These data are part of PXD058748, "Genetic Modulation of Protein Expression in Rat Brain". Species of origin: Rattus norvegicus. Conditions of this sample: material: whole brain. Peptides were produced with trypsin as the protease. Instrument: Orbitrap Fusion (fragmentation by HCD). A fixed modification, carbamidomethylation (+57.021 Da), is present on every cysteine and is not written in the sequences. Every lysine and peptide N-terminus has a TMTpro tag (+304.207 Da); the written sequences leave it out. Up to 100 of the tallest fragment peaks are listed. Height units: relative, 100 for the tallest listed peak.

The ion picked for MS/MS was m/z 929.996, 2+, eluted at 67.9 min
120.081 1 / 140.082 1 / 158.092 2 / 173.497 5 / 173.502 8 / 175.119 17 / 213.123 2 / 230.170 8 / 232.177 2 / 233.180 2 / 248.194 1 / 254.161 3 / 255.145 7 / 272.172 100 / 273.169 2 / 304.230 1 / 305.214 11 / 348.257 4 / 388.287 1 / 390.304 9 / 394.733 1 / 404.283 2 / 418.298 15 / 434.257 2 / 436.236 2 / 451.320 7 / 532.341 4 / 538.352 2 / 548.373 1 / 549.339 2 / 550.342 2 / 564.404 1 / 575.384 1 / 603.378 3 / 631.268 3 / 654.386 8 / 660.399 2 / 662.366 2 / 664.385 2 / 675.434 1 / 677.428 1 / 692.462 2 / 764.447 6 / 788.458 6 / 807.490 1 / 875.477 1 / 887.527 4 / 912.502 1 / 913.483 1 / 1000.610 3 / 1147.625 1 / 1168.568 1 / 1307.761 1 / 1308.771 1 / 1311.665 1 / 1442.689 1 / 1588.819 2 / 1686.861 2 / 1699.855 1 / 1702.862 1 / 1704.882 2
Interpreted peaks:
175.119: y1 +R
272.172: y2 +P
631.268: y5 +EDD
418.298: b1 +L
532.341: b2 +N
603.378: b3 +A
660.399: b4 +G
788.458: b5 +Q
887.527: b6 +V
1000.610: b7 +L
158.092: y1-NH3
254.161: y2-H2O
255.145: y2-NH3
390.304: a1
575.384: a3
305.214: intact tag
Proposed sequence: LNAGQVLLDEDDPR 0.99
Molecular formula: C73[13C]7H132N20[15N]2O28
Calculated monoisotopic mass: 1857.9757 Da
Matched intensity: 65%
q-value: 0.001
Neutral mass: 1857.977 Da